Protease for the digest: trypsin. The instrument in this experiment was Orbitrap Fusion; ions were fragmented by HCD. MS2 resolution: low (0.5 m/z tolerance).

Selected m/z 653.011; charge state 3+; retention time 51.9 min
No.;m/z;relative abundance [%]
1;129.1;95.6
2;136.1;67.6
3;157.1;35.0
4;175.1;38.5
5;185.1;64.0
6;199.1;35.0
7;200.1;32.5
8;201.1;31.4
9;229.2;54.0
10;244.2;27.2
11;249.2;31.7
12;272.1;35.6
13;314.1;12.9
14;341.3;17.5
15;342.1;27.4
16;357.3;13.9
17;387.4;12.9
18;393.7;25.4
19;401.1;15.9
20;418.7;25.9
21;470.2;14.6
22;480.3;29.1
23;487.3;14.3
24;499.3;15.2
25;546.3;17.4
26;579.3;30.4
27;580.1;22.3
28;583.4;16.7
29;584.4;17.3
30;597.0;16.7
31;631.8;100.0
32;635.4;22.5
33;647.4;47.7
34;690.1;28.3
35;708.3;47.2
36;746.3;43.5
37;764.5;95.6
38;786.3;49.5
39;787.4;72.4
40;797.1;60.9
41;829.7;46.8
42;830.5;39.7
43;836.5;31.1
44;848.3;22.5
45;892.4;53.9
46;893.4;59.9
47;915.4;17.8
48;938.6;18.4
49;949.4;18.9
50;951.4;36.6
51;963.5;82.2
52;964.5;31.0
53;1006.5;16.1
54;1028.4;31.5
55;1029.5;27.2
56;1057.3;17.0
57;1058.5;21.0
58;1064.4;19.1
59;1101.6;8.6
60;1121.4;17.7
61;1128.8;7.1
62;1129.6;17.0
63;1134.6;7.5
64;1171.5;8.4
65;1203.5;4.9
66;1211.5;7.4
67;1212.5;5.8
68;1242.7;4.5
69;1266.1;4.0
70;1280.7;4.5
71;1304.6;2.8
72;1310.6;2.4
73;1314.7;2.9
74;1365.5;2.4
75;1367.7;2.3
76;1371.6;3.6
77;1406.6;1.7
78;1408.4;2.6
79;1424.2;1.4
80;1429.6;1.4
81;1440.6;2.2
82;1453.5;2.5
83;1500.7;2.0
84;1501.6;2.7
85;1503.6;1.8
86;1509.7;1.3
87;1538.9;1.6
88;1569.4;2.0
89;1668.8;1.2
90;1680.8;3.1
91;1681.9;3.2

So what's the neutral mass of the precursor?
Computed: 1956.011 Da. Method: (m/z − 1.00728) × 3.

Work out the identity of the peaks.
  175.1 y1+ +R
  480.3 y4+ +FAS
  579.3 y5+ +V
  708.3 y6+ +E
  836.5 y7+ +K
  418.7 y7++
  951.4 y8+ +D
  1064.4 y9+ +L
  1211.5 y10+ +F
  1310.6 y11+ +V
  746.3 b6+
  893.4 b7+ +F
  1006.5 b8+ +L
  1121.4 b9+ +D
  690.1 b11++ +KE
  848.3 b14++ +VFA
  892.4 b15++ +S
  157.1 y1-H2O+
  244.2 y2-H2O+
  129.1 a1+
  1212.5 y10+ iso1

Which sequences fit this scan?
RM[Oxidation]ETIVFLDKEVFASR
Estimated confidence: confident, 99%